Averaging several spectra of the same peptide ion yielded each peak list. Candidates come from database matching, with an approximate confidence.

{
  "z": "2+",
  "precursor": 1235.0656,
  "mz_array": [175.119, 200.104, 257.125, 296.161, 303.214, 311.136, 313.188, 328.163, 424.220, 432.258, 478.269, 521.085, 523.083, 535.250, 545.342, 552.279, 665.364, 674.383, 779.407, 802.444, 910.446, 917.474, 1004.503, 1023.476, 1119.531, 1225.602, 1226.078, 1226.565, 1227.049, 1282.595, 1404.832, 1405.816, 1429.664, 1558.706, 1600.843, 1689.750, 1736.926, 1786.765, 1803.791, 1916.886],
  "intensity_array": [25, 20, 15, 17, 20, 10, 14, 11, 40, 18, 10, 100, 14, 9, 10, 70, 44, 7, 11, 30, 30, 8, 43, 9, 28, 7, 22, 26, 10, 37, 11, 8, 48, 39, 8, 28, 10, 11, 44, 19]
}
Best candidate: Q(pyro)LAQQLN(deam)MEFYDSDQEIEKR [95%]
Mods: cyclisation to pyroglutamate on Q1 and deamidation on N7
Calculated monoisotopic mass: 2468.1166 Da
Matched intensity: 68%
Backbone bonds with an ion: 17 of 19
Species: Escherichia coli
Peak annotations:
ion	m/z
y1	175.119
internal AQ	200.104
internal QQ	257.125
b3	296.161
y2	303.214
internal FY	311.136
internal LAQ	313.188
internal AQQ	328.163
b4	424.220
y3	432.258
b5-NH3	535.250
y4	545.342
b5	552.279
b6	665.364
y5	674.383
y6	802.444
y7	917.474
y8	1004.503
y9	1119.531
parent-NH3++	1226.565
parent-NH3++ iso1	1227.049
y10	1282.595
y11	1429.664
y12	1558.706
y13	1689.750
y14-H2O	1786.765

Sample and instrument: The material is from Escherichia coli. Precursors were fragmented using HCD.